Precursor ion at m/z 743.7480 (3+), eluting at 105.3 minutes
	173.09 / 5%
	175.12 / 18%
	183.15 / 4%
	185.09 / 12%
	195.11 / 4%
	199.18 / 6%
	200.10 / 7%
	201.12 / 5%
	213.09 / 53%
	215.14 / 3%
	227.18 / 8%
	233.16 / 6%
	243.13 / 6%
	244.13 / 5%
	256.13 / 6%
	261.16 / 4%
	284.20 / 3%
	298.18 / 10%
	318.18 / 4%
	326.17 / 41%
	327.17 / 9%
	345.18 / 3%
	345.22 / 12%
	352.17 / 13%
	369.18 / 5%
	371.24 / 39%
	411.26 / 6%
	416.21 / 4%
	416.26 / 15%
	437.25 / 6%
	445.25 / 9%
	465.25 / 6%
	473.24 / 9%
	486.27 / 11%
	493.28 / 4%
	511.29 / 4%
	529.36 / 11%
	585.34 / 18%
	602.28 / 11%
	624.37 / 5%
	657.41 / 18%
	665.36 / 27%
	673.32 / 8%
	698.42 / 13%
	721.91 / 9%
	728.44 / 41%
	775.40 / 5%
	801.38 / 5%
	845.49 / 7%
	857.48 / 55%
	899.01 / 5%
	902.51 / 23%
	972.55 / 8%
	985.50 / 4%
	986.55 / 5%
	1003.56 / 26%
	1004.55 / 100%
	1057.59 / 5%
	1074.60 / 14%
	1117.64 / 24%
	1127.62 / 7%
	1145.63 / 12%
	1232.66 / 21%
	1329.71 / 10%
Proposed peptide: (ac)-KSAKSSRLPDIFEAQIAGLR (98%)
Modified residues: acetylation on the N-terminus; Chemical formula: C98H165N29O30; Error: -2.5 ppm; Matched intensity: 59%; Cleavages seen: 12 of 19; Protein's organism: Homo sapiens; Measured neutral mass: 2228.222 Da; Order not fixed by the main ion series: K1-S2, A3-R7, Q15-I16, G18-L19
Explained peaks: y1 175.12, int(PD-CO) 185.09, int(AQ) 200.10, int(PD) 213.09, int(IF-CO) 233.16, int(IF) 261.16, int(LPD) 326.17, y3 345.22, y4 416.26, int(PDIF) 473.24, int(PDIFE) 602.28, y6 657.41, y12(2+) 665.36, int(PDIFEA) 673.32, y13(2+) 721.91, y7 728.44, y8 857.48, y18(2+) 986.55, y9 1004.55, y10 1117.64, y11 1232.66, y12 1329.71
Another precursor seems to contribute: ATTAALLLEAQAATGFLVDPVR, charge 3, m/z 743.41; its peaks: b2 173.09, y3 371.24, b5 416.21, y4 486.27, y5 585.34, y6 698.42, y7 845.49, y8 902.51, y9 1003.56, y10 1074.60, y11 1145.63

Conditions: The sample was sourced from Homo sapiens. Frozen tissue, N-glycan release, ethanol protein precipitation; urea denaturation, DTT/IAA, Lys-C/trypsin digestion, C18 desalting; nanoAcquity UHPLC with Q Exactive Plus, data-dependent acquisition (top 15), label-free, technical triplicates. The sample: material: lung tissue; clinical group: lung adenocarcinoma tumor; method: nanoLC-MS/MS, Q Exactive Plus, data-dependent, label-free. Fragmented using HCD.